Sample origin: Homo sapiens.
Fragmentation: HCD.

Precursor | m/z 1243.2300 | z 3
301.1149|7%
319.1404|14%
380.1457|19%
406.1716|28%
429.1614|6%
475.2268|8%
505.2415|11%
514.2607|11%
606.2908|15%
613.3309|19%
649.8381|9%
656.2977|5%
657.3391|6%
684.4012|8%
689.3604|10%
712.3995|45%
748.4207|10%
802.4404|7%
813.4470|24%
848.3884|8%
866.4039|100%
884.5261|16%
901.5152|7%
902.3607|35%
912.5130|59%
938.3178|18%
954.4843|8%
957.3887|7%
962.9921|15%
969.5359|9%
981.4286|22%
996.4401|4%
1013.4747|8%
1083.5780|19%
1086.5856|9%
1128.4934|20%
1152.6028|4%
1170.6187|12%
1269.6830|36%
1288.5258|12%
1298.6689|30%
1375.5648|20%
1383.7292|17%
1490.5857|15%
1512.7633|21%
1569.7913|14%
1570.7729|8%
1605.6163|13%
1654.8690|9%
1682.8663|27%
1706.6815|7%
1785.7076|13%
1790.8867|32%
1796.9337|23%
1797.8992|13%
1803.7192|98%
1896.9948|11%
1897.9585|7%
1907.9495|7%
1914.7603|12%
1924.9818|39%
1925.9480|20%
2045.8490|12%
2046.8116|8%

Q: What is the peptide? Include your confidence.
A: VREEVVTVGNSVNEGLNQPTDDSC[+57.0215]FDPYTVSHY (high)

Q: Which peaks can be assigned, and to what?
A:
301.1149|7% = int. NEG
319.1404|14% = y2
380.1457|19% = ?
406.1716|28% = y3
429.1614|6% = int. PTDD
475.2268|8% = ?
505.2415|11% = y4
514.2607|11% = b4
606.2908|15% = y5
613.3309|19% = b5
649.8381|9% = ?
656.2977|5% = ?
657.3391|6% = ?
684.4012|8% = a6
689.3604|10% = ?
712.3995|45% = b6
748.4207|10% = ?
802.4404|7% = ?
813.4470|24% = b7
848.3884|8% = y7-H2O
866.4039|100% = y7
884.5261|16% = a8
901.5152|7% = ?
902.3607|35% = y15²⁺
912.5130|59% = b8
938.3178|18% = ?
954.4843|8% = b18-NH3²⁺
957.3887|7% = y16-H2O²⁺
962.9921|15% = b18²⁺
969.5359|9% = b9
981.4286|22% = y8
996.4401|4% = ?
1013.4747|8% = ?
1083.5780|19% = b10
1086.5856|9% = ?
1128.4934|20% = y9
1152.6028|4% = b11-H2O
1170.6187|12% = b11
1269.6830|36% = b12
1288.5258|12% = y10
1298.6689|30% = ?
1375.5648|20% = y11
1383.7292|17% = b13
1490.5857|15% = y12
1512.7633|21% = b14
1569.7913|14% = b15
1570.7729|8% = ?
1605.6163|13% = y13
1654.8690|9% = a16
1682.8663|27% = b16
1706.6815|7% = y14
1785.7076|13% = y15-H2O
1790.8867|32% = ?
1796.9337|23% = b17
1797.8992|13% = ?
1803.7192|98% = y15
1896.9948|11% = ?
1897.9585|7% = ?
1907.9495|7% = b18-NH3
1914.7603|12% = y16-NH3
1924.9818|39% = b18
1925.9480|20% = ?
2045.8490|12% = ?
2046.8116|8% = ?

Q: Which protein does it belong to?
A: Fibronectin (FN1, P02751), residues 2274 to 2306.

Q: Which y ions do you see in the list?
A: y2, y3, y4, y5, y7, y8, y9, y10, y11, y12, y13, y14 and y15.

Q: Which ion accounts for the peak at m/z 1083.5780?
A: m/z 1083.5780 is labelled b10, which refers to the first 10 residues (VREEVVTVGN), charge 1+.